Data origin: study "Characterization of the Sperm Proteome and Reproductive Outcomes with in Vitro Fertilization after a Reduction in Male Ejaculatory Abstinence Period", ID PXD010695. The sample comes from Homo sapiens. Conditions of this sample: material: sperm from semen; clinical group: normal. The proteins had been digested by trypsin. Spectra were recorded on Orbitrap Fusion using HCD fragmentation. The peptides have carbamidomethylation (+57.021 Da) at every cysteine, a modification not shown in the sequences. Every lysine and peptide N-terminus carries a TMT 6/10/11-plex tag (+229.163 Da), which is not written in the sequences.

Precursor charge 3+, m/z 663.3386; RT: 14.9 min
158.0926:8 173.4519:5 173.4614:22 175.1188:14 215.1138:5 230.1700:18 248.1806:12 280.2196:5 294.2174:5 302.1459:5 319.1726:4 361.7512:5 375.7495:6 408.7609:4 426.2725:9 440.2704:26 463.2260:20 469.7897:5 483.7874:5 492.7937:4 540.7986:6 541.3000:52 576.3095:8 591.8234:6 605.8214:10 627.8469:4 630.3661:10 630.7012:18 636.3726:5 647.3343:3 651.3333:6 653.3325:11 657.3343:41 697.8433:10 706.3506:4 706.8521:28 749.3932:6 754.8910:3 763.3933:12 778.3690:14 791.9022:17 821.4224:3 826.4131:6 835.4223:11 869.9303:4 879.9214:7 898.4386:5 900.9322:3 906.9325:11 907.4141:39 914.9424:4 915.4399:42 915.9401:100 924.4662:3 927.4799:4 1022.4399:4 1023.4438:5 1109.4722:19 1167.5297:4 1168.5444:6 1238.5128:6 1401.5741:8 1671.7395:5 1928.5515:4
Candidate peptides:
- KYESDEDSLGSSGR 99%
Chemical formula: C77[13C]8H136N20[15N]2O32
Theoretical neutral mass: 1986.9900 Da
Share of listed intensity explained: 54%
From protein: Eukaryotic elongation factor 2 kinase (EEF2K, O00418)
Position in protein: 467-480
Organism: Homo sapiens
Order not shown by the fragments: D7-S8, S12-G13
Peaks accounted for:
y1: 175.1188
y3: 319.1726
y5: 463.2260
y6: 576.3095
y8: 778.3690
y9: 907.4141
y10: 1022.4399
y11: 1109.4722
y12: 1238.5128
y13: 1401.5741
b1(2+): 294.2174
b2(2+): 375.7495
b3(2+): 440.2704
b4(2+): 483.7874
b5(2+): 541.3000
b6(2+): 605.8214
b8(2+): 706.8521
b9(2+): 763.3933
b10(2+): 791.9022
b11(2+): 835.4223
y1-NH3: 158.0926
y2-NH3: 215.1138
y3-NH3: 302.1459
b8-H2O(2+): 697.8433
b11-H2O(2+): 826.4131
b12-H2O(2+): 869.9303
b13-H2O(2+): 898.4386
prec-H2O(3+): 657.3343
cleaved tag: 230.1700
y10+i: 1023.4438